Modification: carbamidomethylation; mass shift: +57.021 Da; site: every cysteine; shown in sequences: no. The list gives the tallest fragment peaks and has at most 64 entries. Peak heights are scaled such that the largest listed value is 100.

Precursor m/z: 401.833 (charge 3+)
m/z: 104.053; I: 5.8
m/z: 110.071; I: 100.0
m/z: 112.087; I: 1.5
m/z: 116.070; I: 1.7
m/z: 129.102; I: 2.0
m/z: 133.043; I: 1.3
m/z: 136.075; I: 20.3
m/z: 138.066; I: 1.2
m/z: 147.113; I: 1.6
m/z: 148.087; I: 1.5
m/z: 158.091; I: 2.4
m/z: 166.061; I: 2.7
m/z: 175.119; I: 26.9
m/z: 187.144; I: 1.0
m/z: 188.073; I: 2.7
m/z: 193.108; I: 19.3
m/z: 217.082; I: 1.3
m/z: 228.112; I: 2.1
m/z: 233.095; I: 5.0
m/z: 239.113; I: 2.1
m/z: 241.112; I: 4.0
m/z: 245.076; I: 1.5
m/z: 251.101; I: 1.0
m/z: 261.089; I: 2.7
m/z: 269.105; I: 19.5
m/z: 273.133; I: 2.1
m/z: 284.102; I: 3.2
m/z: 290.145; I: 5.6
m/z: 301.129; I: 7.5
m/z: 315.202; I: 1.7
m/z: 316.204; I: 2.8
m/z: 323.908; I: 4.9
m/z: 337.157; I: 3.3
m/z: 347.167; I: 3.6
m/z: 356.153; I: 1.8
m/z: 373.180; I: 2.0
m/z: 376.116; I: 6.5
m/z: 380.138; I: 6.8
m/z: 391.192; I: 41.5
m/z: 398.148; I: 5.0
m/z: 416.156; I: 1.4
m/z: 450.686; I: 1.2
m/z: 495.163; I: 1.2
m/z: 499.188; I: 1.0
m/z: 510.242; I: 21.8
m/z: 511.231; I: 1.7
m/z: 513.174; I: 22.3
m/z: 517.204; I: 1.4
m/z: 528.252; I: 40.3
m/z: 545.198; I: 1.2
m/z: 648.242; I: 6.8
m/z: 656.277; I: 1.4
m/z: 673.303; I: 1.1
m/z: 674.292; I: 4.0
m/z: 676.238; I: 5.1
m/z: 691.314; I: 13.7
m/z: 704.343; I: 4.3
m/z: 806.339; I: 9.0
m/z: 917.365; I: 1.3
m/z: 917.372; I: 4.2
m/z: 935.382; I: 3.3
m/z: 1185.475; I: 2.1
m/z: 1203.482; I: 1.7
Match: HMEDYHTDR
Match confidence: almost certain
PTMs: none; Molecular formula: C49H70N16O18S; Calculated mass: 1202.4775 Da; Share of listed intensity explained: 86%; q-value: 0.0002
Fragment matches:
immonium H: 110.071
y3: 391.192
y4: 528.252
y1: 175.119
b4: 513.174
y4-H2O: 510.242
immonium Y: 136.075
b2: 269.105
y5: 691.314
y6: 806.339
int. YH: 301.129
b3-H2O: 380.138
a5: 648.242
int. MED: 376.116
immonium M: 104.053
y2: 290.145
b5: 676.238
b3: 398.148
int. ME-CO: 233.095
y7-H2O: 917.372
a2: 241.112
y5-NH3: 674.292
y5-H2O²⁺: 337.157
y7: 935.382
int. ME: 261.089
y1-NH3: 158.091
int. HT: 239.113
int. YH-CO: 273.133
y3-H2O: 373.180
prec: 1203.482
int. ED: 245.076
immonium R-NH3: 112.087
int. DYH: 416.156
int. DYHT: 517.204
int. TD: 217.082
int. EDYH: 545.198
b4-H2O: 495.163
y5-H2O: 673.303

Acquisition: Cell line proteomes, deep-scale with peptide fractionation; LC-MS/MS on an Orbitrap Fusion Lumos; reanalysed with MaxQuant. Peptides were generated by digestion with trypsin. Instrument used: Orbitrap Fusion Lumos.